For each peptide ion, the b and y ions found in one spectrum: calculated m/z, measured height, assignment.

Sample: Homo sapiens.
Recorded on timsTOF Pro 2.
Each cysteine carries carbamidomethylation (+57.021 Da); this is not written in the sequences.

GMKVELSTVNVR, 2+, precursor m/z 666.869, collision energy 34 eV
  416.233;86% <b4>
  675.378;100% <y6>
  788.462;86% <y7>
  917.505;88% <y8>
  1016.573;95% <y9>

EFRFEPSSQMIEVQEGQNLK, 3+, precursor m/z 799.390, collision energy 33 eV
  374.240;29% <y3>
  408.714;50% <y7^2>
  433.219;25% <b3>
  502.298;12% <y4>
  554.757;100% <b9^2>
  559.320;49% <y5>
  580.288;42% <b4>
  620.277;55% <b10^2>
  676.819;31% <b11^2>
  688.362;62% <y6>
  709.330;51% <b5>
  741.340;70% <b12^2>
  816.421;45% <y7>
  854.904;12% <b14^2>
  915.489;52% <y8>
  1044.532;26% <y9>
  1108.506;45% <b9>
  1125.528;30% <b19^2>
  1157.616;29% <y10>

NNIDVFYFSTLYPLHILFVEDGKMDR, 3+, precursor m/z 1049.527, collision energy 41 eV
  342.177;46% <b3>
  457.204;76% <b4>
  548.758;14% <y9^2>
  556.273;20% <b5>
  606.303;94% <y5>
  703.341;60% <b6>
  721.330;31% <y6>
  835.440;99% <y14^2>
  850.372;16% <y7>
  866.404;61% <b7>
  916.972;16% <y15^2>
  973.514;17% <y16^2>
  1024.038;80% <y17^2>
  1067.554;57% <y18^2>
  1096.509;16% <y9>
  1141.088;20% <y19^2>
  1209.593;79% <y10>
  1222.620;81% <y20^2>
  1296.154;100% <y21^2>
  1314.636;71% <b11>
  1403.201;76% <y23^2>
  1459.736;16% <y12>
  1459.744;17% <y24^2>

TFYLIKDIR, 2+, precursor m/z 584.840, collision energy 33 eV
  249.123;94% <b2>
  288.203;100% <y2>
  403.230;55% <y3>
  412.187;65% <b3>
  525.271;42% <b4>
  531.325;83% <y4>
  644.409;95% <y5>
  757.493;56% <y6>
  881.477;24% <b7>
  920.556;73% <y7>
  994.561;26% <b8>

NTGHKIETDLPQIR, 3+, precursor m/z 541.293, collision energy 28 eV
  288.203;20% <y2>
  390.704;35% <b7^2>
  410.178;9% <b4>
  416.262;19% <y3>
  498.741;15% <b9^2>
  513.314;100% <y4>
  606.851;30% <y10^2>
  626.398;8% <y5>
  651.357;15% <b6>
  741.425;16% <y6>
  842.473;39% <y7>
  881.448;10% <b8>
  1084.600;14% <y9>
  1212.695;26% <y10>